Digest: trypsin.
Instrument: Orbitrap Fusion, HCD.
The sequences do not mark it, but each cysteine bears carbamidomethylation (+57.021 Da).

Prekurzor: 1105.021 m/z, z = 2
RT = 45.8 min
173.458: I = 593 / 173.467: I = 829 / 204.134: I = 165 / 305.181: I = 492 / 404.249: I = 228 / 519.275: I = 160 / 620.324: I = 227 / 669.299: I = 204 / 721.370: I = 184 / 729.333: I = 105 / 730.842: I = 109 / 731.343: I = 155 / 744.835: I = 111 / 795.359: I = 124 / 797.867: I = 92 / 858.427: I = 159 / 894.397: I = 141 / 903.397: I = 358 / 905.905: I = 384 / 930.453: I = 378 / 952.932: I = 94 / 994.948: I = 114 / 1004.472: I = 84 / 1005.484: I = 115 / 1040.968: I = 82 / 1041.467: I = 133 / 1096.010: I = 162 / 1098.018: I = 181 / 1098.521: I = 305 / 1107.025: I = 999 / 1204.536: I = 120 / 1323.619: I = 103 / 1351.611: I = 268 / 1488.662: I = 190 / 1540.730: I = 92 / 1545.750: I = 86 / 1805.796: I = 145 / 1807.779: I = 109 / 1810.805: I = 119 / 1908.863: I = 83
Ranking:
1. FSDYRPQFYFHTTDVTGK - near certain
PTMs: none; Monoisotopic mass: 2208.0276 Da; Backbone bonds with an ion: 11 of 17; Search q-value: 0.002; Neutral mass: 2208.027 Da
Interpreted peaks: 204.134 y2+ +GK, 305.181 y3+ +T, 404.249 y4+ +V, 519.275 y5+ +D, 620.324 y6+ +T, 721.370 y7+ +T, 858.427 y8+ +H, 1540.730 y13+, 930.453 y15++ +YR, 669.299 b5+, 1041.467 b8+ +PQF, 1204.536 b9+ +Y, 1351.611 b10+ +F, 1488.662 b11+ +H, 744.835 b11++, 795.359 b12++ +T, 1805.796 b14+ +TD, 903.397 b14++, 952.932 b15++ +V, 994.948 b16-NH3++, 1323.619 a10+, 1096.010 parent-H2O++